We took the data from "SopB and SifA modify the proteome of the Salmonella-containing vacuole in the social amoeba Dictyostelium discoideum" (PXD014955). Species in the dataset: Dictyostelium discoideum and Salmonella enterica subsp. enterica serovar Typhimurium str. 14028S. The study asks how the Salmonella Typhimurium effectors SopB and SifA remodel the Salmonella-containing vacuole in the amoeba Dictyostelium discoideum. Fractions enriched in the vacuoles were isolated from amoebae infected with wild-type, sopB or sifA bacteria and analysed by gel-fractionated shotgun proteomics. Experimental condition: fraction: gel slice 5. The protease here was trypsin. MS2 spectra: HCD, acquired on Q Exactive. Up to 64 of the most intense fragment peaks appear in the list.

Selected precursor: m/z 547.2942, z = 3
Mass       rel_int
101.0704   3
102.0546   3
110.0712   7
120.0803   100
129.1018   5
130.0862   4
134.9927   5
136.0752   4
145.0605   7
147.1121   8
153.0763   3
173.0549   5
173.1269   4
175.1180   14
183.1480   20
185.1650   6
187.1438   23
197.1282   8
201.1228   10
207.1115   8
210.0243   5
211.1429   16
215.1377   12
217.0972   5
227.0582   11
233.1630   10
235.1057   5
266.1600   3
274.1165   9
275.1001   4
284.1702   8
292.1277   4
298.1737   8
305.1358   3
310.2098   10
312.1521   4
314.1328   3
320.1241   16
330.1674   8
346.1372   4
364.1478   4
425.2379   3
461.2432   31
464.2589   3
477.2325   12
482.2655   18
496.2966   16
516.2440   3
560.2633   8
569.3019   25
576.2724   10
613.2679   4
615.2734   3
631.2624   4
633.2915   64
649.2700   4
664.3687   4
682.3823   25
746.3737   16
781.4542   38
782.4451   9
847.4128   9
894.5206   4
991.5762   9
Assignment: N(+0.98)GFITDPIVLSPTHK [0.98]
Molecular formula: C75H118N18O23 | Precursor error: -0.6 ppm | Share of listed intensity explained: 62% | Bond coverage: 9 of 14 | Taxon: Dictyostelium discoideum | Measured neutral mass: 1638.861 Da
Ions assigned: y1 +K (147.1121); y2 +H (284.1702); y4 +PT (482.2655); y5 +S (569.3019); y6 +L (682.3823); y7 +V (781.4542); y9 +PI (991.5762); y9^2 (496.2966); b2 +N(+0.98)G (173.0549); b3 +F (320.1241); b6 +ITD (649.2700); y1-18 (129.1018); y1-17 (130.0862); y2-18 (266.1600); y4-18 (464.2589); y6-18 (664.3687); b5-18 (516.2440); b6-18 (631.2624); a2 (145.0605); a3 (292.1277); internal-LS-28 (173.1269); internal-PI-28 (183.1480); internal-IT-28 (187.1438); internal-IT-18 (197.1282); internal-LS (201.1228); internal-PI (211.1429); internal-IT (215.1377); internal-LSP (298.1737); internal-PIV (310.2098); internal-TDP (314.1328); internal-DPIV (425.2379); internal-FITD (477.2325); imm(H) (110.0712); imm(F) (120.0803)